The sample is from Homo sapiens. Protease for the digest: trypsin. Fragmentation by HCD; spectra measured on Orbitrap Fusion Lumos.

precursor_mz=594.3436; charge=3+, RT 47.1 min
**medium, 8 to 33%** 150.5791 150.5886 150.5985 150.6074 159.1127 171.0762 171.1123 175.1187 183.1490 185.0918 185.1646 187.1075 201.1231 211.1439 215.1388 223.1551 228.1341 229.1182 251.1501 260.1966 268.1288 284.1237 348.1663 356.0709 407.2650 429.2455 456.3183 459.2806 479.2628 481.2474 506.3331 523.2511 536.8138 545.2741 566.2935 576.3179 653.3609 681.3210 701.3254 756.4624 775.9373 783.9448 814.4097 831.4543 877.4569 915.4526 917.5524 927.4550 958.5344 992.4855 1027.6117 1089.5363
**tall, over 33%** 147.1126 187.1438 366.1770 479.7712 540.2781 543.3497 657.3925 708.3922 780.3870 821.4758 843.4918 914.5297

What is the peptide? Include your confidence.
#1 TLPLSNQLASVNPSLVK - 0.98

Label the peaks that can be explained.
147.1126 is y1 | 187.1438 is a2 | 215.1388 is b2 | 407.2650 is b4-H2O | 540.2781 is internal PLSNQ | 543.3497 is y5 | 653.3609 is internal PLSNQL | 657.3925 is y6 | 756.4624 is y7 | 783.9448 is y15^2 | 843.4918 is y8 | 914.5297 is y9 | 1027.6117 is y10

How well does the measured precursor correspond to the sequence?
Computed m/z 594.3438, giving -0.3 ppm error.

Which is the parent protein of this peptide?
Latent-transforming growth factor beta-binding protein 2 (LTBP2, Q14767), residues 459 to 475.

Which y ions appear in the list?
y1, y5, y6, y7, y8, y9, y10 and y15.

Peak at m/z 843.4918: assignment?
The signal at m/z 843.4918 is annotated y8: the last 8 residues (SVNPSLVK), charge 1+.